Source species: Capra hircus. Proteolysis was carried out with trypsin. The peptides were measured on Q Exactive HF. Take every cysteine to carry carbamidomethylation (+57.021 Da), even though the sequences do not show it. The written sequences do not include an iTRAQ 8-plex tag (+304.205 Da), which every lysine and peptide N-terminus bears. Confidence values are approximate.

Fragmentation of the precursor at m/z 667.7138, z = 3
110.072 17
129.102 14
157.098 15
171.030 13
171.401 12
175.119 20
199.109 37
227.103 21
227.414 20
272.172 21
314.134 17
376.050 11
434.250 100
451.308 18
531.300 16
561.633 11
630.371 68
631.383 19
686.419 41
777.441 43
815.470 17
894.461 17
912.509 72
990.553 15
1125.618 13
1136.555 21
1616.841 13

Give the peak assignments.
175.119 -> y1+, 272.172 -> y2+, 686.419 -> y6+, 815.470 -> y7+, 912.509 -> y8+, 1125.618 -> y11+, 434.250 -> b1+, 531.300 -> b2+, 630.371 -> b3+, 777.441 -> b4+, 990.553 -> b7+, 129.102 -> int VG-CO, 157.098 -> int VG, 199.109 -> int TP, 227.103 -> int PE, 314.134 -> int PES

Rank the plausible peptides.
EPVFVGGVPESLLTPR [0.99]

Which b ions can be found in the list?
b1, b2, b3, b4 and b7.

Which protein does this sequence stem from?
Laminin subunit alpha-4 (LAMA4, A0A452FAG1), residues 1768 to 1783.

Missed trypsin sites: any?
No missed sites.

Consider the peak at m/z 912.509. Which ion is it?
You are looking at y8+ at m/z 912.509, which corresponds to the last 8 residues (PESLLTPR), charge 1+.